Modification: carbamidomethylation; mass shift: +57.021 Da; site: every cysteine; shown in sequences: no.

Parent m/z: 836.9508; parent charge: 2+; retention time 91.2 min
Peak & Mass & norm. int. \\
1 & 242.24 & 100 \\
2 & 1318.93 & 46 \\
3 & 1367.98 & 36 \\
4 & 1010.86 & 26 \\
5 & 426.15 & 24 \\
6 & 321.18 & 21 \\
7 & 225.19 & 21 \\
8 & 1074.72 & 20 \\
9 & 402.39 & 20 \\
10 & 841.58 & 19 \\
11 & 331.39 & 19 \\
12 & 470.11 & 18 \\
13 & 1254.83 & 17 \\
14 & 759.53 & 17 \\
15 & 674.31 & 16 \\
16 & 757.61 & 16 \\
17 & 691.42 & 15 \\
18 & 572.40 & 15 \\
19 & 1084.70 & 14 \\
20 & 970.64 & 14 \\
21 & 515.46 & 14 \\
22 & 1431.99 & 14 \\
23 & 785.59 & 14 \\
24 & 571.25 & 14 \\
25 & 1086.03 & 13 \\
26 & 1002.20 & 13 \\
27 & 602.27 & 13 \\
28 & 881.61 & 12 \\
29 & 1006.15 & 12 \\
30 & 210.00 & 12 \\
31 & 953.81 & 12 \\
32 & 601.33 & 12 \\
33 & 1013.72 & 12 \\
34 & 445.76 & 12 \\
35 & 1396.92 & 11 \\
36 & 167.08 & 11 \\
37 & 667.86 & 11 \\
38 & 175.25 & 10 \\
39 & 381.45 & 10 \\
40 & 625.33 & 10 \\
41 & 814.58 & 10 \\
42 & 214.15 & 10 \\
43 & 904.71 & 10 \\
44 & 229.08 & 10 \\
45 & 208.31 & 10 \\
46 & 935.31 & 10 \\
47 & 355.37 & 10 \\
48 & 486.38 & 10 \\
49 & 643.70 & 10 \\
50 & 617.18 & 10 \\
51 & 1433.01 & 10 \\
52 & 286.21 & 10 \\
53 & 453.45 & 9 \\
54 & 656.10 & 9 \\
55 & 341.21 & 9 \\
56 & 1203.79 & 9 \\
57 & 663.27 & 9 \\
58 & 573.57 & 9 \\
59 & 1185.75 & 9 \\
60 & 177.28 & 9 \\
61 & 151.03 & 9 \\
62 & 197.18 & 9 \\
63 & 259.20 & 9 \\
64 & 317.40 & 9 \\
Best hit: LQIDEGLM[+15.9949]NQLAALK (0.99)
Mods: oxidation on M8
Calculated monoisotopic mass: 1671.8866 Da
Matched intensity: 33%
Bonds covered: 9 of 14
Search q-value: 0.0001
Precursor neutral mass: 1671.887 Da
Residues the ladder does not order: L1-Q2, G6-L7, N9-Q10, A13-K15
Annotated peaks:
y3: 331.39
y4: 402.39
y5: 515.46
y7: 757.61
y8: 904.71
y10: 1074.72
y11: 1203.79
y12: 1318.93
y13: 1431.99
b2: 242.24
b3: 355.37
y11-18: 1185.75
b2-17: 225.19
y13 13C: 1433.01

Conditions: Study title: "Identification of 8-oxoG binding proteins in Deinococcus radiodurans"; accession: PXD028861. Sample origin: Deinococcus radiodurans R1 = ATCC 13939 = DSM 20539. The sample: strain: R1 (ATCC 13939); material: whole-cell lysate; genotype: wild type; treatment: 8-oxoG-modified RNA bait; medium: TGY; time: harvested at OD600 0.8; extract: RNA affinity pull-down eluate. Enzyme used for proteolysis: trypsin. Fragmentation = HCD. Fragment tolerance: 0.5 m/z.